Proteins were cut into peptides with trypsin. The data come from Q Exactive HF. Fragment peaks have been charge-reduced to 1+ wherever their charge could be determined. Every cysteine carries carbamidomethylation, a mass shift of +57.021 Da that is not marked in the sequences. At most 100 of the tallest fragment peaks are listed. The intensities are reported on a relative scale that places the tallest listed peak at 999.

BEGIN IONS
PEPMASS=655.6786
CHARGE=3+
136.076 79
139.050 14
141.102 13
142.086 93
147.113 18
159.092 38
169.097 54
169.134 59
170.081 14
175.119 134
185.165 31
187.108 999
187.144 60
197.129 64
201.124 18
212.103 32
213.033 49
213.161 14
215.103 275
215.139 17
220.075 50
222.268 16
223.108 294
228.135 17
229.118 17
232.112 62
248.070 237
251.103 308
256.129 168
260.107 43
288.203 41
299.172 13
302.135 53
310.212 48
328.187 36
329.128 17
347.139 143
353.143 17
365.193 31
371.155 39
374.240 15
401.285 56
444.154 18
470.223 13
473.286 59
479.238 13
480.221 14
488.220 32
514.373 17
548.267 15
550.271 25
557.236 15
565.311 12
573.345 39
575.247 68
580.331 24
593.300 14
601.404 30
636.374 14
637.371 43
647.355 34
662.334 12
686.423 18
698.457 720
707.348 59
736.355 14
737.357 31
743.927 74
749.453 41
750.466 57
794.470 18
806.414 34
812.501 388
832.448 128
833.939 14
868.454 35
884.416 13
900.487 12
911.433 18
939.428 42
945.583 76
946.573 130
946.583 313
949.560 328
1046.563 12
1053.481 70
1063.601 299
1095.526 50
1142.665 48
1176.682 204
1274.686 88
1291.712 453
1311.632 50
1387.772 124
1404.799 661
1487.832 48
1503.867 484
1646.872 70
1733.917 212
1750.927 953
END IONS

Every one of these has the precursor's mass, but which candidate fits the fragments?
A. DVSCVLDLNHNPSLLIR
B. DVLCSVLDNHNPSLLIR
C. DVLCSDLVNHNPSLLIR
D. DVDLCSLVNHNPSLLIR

The answer is A. Counting the matched b and y ions gives 17 for A, 15 for B, 14 for C and 11 for D.

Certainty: 99%
Fragment assignments:
mz,ion
175.12,y1+
185.17,int(VL-CO)
187.11,a2+
201.12,int(SL)
212.10,int(NP)
213.16,int(VL)
215.10,b2+
220.08,int(SC-CO)
228.14,int(LN)
229.12,int(LD)
232.11,int(CV-CO)
248.07,int(SC)
260.11,int(CV)
288.20,y2+
302.14,b3+
328.19,int(VLD)
329.13,int(VSC-H2O)
347.14,int(VSC)
365.19,int(LNH)
401.29,y3+
444.15,b4-H2O+
479.24,int(LNHN)
480.22,int(DLNH)
488.22,int(CVLD)
514.37,y4+
580.33,y10-NH3++
601.40,y5+
698.46,y6+
743.93,y13-NH3++
812.50,y7+
832.45,y14++
884.42,b8-H2O+
949.56,y8+
1063.60,y9+
1176.68,y10+
1274.69,y11-NH3+
1291.71,y11+
1387.77,y12-NH3+
1404.80,y12+
1503.87,y13+
1646.87,y14-NH3+
1733.92,y15-NH3+
1750.93,y15+